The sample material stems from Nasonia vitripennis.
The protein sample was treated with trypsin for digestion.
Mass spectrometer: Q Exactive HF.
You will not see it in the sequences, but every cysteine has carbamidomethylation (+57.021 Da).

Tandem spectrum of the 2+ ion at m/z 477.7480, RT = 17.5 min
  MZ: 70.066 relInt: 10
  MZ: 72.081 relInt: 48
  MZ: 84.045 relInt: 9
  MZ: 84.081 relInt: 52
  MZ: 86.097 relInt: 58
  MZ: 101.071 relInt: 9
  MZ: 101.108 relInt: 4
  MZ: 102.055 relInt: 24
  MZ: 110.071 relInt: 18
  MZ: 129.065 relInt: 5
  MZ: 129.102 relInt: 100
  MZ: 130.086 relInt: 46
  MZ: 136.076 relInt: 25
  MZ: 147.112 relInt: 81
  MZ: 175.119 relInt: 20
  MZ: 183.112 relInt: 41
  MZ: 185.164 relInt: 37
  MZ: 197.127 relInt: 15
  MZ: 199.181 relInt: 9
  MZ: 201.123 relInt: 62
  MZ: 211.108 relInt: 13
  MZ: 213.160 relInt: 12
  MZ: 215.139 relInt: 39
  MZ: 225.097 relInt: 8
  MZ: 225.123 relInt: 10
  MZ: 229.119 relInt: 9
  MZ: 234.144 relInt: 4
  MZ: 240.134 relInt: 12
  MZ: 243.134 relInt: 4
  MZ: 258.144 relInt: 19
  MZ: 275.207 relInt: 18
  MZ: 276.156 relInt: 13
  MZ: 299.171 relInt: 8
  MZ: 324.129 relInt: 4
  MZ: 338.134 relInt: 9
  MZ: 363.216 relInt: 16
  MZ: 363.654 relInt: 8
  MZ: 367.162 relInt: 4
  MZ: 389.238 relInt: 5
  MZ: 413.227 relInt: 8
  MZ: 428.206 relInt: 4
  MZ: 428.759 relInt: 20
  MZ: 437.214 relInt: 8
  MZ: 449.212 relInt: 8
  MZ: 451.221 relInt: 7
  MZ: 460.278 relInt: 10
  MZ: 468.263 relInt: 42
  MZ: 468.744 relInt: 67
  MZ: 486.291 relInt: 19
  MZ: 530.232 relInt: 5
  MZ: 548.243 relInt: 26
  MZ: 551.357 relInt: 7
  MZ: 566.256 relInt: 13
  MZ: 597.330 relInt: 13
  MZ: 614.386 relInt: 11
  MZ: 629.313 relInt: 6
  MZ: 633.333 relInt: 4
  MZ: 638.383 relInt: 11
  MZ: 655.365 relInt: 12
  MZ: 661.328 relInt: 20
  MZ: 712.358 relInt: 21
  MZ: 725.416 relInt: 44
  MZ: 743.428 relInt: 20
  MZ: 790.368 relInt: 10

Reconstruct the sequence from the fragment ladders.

At charge 2+, a precursor m/z of 477.7480 gives a neutral mass of 953.481 Da.

y series, reading in from the C-terminus, initial value water plus a proton (19.018):
y1 147.112: +128.094 = K
y2 276.156: +129.044 = E
y3 389.238: +113.082 = L/I
y4 460.278: +71.040 = A
y5 597.330: +137.052 = H
y6 712.358: +115.028 = D
Difference between MH+ and the last y ion: 242.13 = a gap that could be E + L/I, or K + N

b series | from N-terminus | start H+ (1.007):
b2 243.134: +242.127 = a gap that could be E + L/I, or K + N
b? 566.256: +323.122 = a gap that could be H + W
Beyond the last b ion, up to the whole peptide (MH+, less water): 370.22 = an unresolved gap

Together the steps give (242.127 Da)DHALEK, with each open stretch written as its mass. I and L are not distinguished.

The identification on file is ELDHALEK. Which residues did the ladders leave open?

- EL: calculated 242.127, observed 242.127
The whole peptide comes to 953.482 Da, against 953.481 measured.

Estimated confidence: 0.99
Assigned peaks: imm. E-H2O at 84.045, imm. K-NH3 at 84.081, imm. L/I at 86.097, imm. K at 101.108, a1 at 102.055, imm. H at 110.071, y1-H2O at 129.102, y1-NH3 at 130.086, y1 at 147.112, a2 at 215.139, b2-H2O at 225.123, b2 at 243.134, y2-H2O at 258.144, y2 at 276.156, y5++ at 299.171, internal DHA at 324.129, y3 at 389.238, y7++ at 413.227, internal LDHA at 437.214, y4 at 460.278, precursor-H2O++ at 468.744, b5-H2O at 548.243, b5 at 566.256, y5 at 597.330, b6-H2O at 661.328, y6 at 712.358, b7-H2O at 790.368